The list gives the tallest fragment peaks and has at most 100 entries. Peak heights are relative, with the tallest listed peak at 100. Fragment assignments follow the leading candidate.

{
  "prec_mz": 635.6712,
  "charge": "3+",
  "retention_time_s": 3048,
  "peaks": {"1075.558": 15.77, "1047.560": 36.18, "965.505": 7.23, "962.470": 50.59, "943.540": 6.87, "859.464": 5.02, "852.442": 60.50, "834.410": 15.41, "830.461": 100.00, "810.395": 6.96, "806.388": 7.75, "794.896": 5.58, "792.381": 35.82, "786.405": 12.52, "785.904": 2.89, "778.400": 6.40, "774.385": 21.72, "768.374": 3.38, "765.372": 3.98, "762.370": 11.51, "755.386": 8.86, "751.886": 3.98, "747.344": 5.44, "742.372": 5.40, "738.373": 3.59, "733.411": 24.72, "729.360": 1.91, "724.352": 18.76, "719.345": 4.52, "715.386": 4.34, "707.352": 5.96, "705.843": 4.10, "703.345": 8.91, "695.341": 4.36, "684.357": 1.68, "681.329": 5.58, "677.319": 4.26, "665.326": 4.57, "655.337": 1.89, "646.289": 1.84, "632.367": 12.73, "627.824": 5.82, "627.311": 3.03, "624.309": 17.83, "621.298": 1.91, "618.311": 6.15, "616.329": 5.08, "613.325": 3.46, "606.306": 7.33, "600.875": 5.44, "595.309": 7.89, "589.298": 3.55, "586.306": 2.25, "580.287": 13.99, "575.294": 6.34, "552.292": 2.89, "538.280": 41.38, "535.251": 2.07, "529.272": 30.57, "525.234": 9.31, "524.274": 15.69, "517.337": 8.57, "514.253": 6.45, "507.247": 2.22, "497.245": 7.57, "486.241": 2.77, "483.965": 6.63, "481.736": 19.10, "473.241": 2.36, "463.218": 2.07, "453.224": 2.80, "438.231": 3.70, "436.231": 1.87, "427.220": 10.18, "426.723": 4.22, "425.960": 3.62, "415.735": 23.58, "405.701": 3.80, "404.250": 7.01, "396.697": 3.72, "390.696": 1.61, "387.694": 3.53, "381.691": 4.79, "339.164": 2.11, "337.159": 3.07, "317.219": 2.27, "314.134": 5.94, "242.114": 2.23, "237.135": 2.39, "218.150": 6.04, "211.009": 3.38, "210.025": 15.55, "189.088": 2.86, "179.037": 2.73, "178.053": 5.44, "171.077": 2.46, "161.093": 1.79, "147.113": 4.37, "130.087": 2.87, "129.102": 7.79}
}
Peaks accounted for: none made
Peptide call: unassigned
Precursor neutral mass: 1903.992 Da

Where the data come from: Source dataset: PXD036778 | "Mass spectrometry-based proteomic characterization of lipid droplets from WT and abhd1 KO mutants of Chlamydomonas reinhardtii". This sample is of Chlamydomonas reinhardtii origin. The proteins underwent trypsin digestion. Spectra from Q Exactive HF.